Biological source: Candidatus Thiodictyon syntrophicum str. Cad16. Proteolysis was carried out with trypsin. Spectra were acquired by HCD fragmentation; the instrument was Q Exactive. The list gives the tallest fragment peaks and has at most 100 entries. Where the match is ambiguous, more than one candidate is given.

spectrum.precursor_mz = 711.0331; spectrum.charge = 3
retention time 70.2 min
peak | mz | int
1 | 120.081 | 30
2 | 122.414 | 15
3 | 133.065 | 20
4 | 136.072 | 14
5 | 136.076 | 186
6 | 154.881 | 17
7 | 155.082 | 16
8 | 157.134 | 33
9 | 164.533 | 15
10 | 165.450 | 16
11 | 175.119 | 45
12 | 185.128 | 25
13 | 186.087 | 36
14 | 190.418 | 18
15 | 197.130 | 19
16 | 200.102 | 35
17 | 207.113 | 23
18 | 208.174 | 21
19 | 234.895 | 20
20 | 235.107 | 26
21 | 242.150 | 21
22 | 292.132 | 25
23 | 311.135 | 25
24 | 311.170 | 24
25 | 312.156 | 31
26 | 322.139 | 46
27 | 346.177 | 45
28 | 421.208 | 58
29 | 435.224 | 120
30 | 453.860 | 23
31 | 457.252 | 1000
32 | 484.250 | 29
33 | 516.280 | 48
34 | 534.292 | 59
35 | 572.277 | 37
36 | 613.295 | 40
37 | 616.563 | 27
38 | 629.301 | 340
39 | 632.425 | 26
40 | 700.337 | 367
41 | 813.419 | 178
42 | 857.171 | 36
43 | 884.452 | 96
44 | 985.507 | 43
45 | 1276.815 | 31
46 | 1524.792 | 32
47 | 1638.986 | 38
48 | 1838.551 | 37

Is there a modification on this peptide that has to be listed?
Nope.

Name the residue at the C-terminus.
Arginine, R.

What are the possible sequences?
LSYAVGQAQLDTALAGDPNAR [firm, 99%]

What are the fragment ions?
y4 457.252; y7 700.337; y6 629.301; imm. Y 136.076; y8 813.419; b4 435.224; y9 884.452; b5 534.292; int(SYAV) 421.208; b5-H2O 516.280; int(SYA) 322.139; b3-H2O 346.177; y1 175.119; y10 985.507; y5 572.277; int(GQ) 186.087; int(QA) 200.102; int(AL-CO) 157.134; y10-H2O++ 484.250; int(YA) 235.107; int(AL) 185.128; int(YA-CO) 207.113; int(QL) 242.150

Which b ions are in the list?
b4 and b5.